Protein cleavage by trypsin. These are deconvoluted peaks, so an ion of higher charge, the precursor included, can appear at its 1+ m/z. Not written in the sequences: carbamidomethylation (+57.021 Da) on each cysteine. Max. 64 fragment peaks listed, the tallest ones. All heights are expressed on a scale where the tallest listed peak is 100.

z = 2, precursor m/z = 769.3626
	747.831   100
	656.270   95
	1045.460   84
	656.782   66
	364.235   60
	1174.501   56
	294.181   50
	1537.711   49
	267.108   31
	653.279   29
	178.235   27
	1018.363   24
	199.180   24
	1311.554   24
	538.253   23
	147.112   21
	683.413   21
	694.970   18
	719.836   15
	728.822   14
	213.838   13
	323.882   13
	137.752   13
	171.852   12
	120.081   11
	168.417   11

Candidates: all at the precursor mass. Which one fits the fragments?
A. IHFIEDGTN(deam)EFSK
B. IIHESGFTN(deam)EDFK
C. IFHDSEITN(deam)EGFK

Answer: B (IIHESGFTN(deam)EDFK). Tally of matched b and y ions: 1 for A, 9 for B and 2 for C.

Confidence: 0.98
Peak identities:
| m/z | ion |
|---|---|
| 120.081 | imm. F |
| 147.112 | y1 |
| 199.180 | a2 |
| 267.108 | internal HE |
| 294.181 | y2 |
| 364.235 | b3 |
| 538.253 | y4 |
| 653.279 | y5 |
| 656.270 | y11^2 |
| 1045.460 | y9 |
| 1174.501 | y10 |
| 1311.554 | y11 |